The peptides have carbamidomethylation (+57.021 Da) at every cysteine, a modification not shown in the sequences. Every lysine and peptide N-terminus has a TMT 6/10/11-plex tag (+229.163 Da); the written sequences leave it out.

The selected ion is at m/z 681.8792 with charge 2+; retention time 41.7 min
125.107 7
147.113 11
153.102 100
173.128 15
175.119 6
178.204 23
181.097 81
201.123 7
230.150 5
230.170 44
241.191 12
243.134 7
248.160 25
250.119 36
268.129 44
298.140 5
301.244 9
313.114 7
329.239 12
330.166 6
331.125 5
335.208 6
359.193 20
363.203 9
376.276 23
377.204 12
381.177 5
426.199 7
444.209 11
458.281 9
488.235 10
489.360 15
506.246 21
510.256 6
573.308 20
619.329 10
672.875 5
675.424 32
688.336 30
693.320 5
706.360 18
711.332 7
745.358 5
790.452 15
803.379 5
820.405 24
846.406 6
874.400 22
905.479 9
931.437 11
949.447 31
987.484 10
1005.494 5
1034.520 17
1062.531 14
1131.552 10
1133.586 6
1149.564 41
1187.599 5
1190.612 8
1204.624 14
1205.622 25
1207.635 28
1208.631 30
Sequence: VEN(deam)DGELK (high, 99%)
Backbone bonds with an ion: 7 of 7; Neutral mass: 1361.744 Da
Peak identities:
376.276,y1 +K
489.360,y2 +L
675.424,y4 +GE
790.452,y5 +D
905.479,y6 +N(deam)
1034.520,y7 +E
329.239,b1 +V
458.281,b2 +E
573.308,b3 +N(deam)
688.336,b4 +D
745.358,b5 +G
874.400,b6 +E
987.484,b7 +L
301.244,a1
846.406,a6
672.875,prec-18(2+)
230.170,intact tag

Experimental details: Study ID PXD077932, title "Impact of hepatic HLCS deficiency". Origin (species): Mus musculus. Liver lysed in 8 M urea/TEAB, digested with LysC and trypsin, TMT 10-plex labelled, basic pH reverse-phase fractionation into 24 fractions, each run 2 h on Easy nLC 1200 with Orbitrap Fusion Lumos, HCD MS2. The digestion used trypsin. MS/MS on Orbitrap Fusion Lumos, fragmentation by HCD.